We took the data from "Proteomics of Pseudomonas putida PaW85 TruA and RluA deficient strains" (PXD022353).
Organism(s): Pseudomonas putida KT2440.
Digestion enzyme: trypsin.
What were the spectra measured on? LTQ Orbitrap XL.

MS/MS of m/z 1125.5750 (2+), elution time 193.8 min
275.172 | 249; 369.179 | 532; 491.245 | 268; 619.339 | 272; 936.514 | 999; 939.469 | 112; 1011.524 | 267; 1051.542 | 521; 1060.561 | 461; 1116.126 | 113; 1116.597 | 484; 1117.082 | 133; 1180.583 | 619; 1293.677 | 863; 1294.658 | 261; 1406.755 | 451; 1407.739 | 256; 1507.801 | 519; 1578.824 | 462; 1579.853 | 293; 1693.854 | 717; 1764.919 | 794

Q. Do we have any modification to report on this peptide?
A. Negative.

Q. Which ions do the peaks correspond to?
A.
y3 275.172
y5 491.245
y6 619.339
y9 936.514
y10 1051.542
y11 1180.583
y12 1293.677
y13 1406.755
y14 1507.801
y15 1578.824
y16 1693.854
y17 1764.919
y20^2+ 1011.524
b4-18 369.179
b10-18 939.469

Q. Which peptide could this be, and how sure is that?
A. {"LDGTVADATLLEDGFLKTDAGK": 0.99}

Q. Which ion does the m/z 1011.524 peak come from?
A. The peak at m/z 1011.524 is assigned to y20^2+, which represents the last 20 residues (GTVADATLLEDGFLKTDAGK), charge 2+.

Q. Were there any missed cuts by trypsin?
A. Missed sites: 1, after K17.

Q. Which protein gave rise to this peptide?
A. Lysine / arginine / ornithine ABC transporter-periplasmic binding protein (argT, Q88EH7), residues 175 to 196.